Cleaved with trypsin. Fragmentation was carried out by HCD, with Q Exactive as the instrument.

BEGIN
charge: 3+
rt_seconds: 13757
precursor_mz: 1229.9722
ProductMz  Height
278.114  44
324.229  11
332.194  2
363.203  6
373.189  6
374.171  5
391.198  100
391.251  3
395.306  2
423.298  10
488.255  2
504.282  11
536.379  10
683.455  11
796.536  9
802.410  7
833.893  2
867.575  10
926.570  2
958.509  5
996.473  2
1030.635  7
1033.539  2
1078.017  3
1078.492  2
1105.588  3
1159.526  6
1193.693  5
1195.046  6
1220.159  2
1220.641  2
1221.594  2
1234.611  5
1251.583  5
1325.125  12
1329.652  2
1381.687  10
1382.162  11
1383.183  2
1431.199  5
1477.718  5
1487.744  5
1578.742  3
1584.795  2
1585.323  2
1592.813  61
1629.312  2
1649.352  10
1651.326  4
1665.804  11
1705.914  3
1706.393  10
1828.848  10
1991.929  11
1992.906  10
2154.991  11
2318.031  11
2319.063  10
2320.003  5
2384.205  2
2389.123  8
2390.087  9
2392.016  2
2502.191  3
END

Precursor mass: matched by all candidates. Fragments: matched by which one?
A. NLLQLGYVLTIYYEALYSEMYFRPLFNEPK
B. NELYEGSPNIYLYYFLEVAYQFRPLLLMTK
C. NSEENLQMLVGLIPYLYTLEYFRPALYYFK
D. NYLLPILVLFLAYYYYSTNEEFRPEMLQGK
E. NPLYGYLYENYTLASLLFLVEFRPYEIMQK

D
How many b and y ions match? 0 for A, 0 for B, 0 for C, 29 for D and 2 for E.

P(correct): 0.99
Peak annotations:
332.194 → y(3)
802.410 → y(7)
958.509 → y(8)
1105.588 → y(9)
1234.611 → y(10)
1477.718 → y(12)
1578.742 → y(13)
1665.804 → y(14)
1828.848 → y(15)
1991.929 → y(16)
996.473 → y(16)^2
2154.991 → y(17)
2318.031 → y(18)
1159.526 → y(18)^2
2389.123 → y(19)
1195.046 → y(19)^2
2502.191 → y(20)
1251.583 → y(20)^2
1325.125 → y(21)^2
1381.687 → y(22)^2
1431.199 → y(23)^2
1487.744 → y(24)^2
1592.813 → y(26)^2
1649.352 → y(27)^2
1705.914 → y(28)^2
278.114 → b(2)
391.198 → b(3)
504.282 → b(4)
926.570 → b(8)
373.189 → b(3)-H2O
374.171 → b(3)-NH3
363.203 → a(3)
324.229 → internal LLP
423.298 → internal PILV
536.379 → internal PILVL
683.455 → internal PILVLF